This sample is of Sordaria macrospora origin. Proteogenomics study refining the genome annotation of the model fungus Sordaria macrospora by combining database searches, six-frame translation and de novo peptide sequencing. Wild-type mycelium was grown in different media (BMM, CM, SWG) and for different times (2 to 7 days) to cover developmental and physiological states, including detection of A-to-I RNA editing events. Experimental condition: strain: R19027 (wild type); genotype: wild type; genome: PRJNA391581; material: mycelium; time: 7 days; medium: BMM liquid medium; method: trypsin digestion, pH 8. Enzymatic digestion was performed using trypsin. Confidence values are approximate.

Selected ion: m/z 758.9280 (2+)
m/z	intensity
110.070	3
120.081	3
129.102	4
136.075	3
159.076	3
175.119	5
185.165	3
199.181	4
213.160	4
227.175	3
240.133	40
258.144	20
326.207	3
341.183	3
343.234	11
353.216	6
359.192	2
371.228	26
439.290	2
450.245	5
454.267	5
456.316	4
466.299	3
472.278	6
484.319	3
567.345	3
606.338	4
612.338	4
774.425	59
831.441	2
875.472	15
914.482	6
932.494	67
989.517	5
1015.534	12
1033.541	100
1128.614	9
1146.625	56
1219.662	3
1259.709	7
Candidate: GTVIITGTPAGVGFAR - 99%
Formula: C68H113N19O20
Theoretical neutral mass: 1515.8409 Da
Error: +0.3 ppm
Bond coverage: 10 of 15
Source protein: Fumarylacetoacetase-like C-terminal domain-containing protein (SMACR_01852, A0A8S9A0D3)
Residues: 245-260
Protein's organism: Sordaria macrospora
Neutral mass: 1515.841 Da
Assignments: y1 at 175.119, y4 at 450.245, y6 at 606.338, y8 at 774.425, y9 at 875.472, y10 at 932.494, y11 at 1033.541, y12 at 1146.625, y13 at 1259.709, b2 at 159.076, b3 at 258.144, b4 at 371.228, y10-H2O at 914.482, y11-H2O at 1015.534, y12-H2O at 1128.614, b3-H2O at 240.133, b4-H2O at 353.216, b5-H2O at 466.299, b6-H2O at 567.345, a4 at 343.234, internal VI-CO at 185.165, internal II-CO at 199.181, internal VI at 213.160, internal II at 227.175, imm F at 120.081